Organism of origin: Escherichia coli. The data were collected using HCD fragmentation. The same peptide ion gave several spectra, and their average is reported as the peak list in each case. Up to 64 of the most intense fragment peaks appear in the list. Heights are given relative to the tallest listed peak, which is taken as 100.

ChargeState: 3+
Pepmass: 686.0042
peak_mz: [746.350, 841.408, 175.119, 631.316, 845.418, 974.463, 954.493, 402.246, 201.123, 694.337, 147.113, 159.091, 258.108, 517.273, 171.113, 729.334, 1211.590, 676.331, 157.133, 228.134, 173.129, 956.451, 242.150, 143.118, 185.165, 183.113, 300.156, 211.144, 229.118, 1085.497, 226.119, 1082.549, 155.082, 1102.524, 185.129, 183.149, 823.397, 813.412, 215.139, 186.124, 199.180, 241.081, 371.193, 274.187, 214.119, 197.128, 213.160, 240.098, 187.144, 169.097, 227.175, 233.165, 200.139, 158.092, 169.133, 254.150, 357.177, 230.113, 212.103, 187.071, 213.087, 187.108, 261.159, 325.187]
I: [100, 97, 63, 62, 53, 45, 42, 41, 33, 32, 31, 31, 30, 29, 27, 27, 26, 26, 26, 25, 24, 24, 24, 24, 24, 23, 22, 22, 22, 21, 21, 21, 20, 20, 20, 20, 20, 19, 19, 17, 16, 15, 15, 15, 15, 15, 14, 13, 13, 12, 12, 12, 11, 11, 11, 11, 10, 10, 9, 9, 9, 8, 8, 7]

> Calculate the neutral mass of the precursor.
It comes to 2054.991 Da, via (m/z − 1.00728) × 3.

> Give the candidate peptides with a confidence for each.
1) KVDYSTFLQEVN[Deamidated]NDQVR - 95%

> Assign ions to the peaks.
746.35: y6 | 841.41: b7 | 175.12: y1 | 631.32: y5 | 845.42: y7 | 974.46: y8 | 954.49: b8 | 402.25: y3 | 201.12: internal EV-CO | 694.34: b6 | 258.11: internal QE | 517.27: y4 | 1211.59: b10 | 676.33: b6-H2O | 228.13: internal QV | 956.45: y8-H2O | 242.15: internal LQ | 211.14: b2-NH3 | 229.12: internal EV | 1085.50: y9-NH3 | 1082.55: b9 | 1102.52: y9 | 823.40: b7-H2O | 813.41: a7 | 371.19: internal LQE | 274.19: y2 | 240.10: internal QE-H2O | 233.17: internal FL-CO | 200.14: internal QV-CO | 158.09: y1-NH3 | 357.18: internal QEV | 230.11: internal QE-CO | 261.16: internal FL | 325.19: b3-H2O

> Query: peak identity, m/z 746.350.
The ion observed at m/z 746.350 is y6. It represents the last 6 residues (NNDQVR), charge 1+.

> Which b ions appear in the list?
b6, b7, b8, b9 and b10.

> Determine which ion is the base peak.
What appears at m/z 746.350 is y6, namely the last 6 residues (NNDQVR), charge 1+.

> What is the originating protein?
ATP-dependent zinc metalloprotease FtsH (ftsH, P0AAI3), residues 31 to 47.